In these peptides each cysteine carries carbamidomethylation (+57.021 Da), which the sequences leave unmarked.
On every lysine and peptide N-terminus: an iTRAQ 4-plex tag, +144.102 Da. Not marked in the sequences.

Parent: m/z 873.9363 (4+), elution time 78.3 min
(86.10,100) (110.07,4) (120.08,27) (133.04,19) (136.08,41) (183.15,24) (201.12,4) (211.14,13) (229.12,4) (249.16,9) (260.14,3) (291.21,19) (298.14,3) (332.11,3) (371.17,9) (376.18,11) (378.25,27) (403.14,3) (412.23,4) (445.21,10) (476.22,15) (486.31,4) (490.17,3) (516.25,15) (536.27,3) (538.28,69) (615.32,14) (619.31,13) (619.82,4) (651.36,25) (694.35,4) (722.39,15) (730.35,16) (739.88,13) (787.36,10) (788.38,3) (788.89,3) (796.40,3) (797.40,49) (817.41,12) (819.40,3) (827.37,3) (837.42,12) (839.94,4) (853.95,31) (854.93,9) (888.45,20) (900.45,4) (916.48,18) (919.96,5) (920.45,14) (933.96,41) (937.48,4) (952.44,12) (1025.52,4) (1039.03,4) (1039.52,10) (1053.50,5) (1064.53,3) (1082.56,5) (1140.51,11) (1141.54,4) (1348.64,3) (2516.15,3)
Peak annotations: 291.21 y1 +K, 378.25 y2 +S, 538.28 y3 +C, 651.36 y4 +I, 722.39 y5 +A, 837.42 y6 +D, 952.44 y7 +D, 1053.50 y8 +T, 260.14 b1 +D, 445.21 b3 +NA, 516.25 b4 +A, 615.32 b5 +V, 730.35 b6 +D, 787.36 b7 +G, 900.45 b8 +I, 619.31 b11²⁺ +SLH, 739.88 b13²⁺ +LQ, 797.40 b14²⁺ +D, 853.95 b15²⁺ +I, 933.96 b16²⁺ +C, 1039.03 b18²⁺ +PL, 1082.56 b10-H2O, 788.89 b14-NH3²⁺, 183.15 internal-PL-CO, 201.12 internal-IS, 211.14 internal-PL, 229.12 internal-DI, 332.11 internal-TDD, 371.17 internal-ICP, 86.10 imm L/I, 110.07 imm H, 133.04 imm C(cam), 136.08 imm Y
Shortlist:
1) DNAAVDGISLHLQDICPLLYSTDDAICSK - confident, 99%
Chemical formula: C144[13C]6H242N38[15N]2O51S2
Precursor mass error: +0.1 ppm
Matched intensity: 74%
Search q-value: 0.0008
Precursor neutral mass: 3491.716 Da

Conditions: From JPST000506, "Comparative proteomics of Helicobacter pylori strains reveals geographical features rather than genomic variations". The sample was digested using trypsin.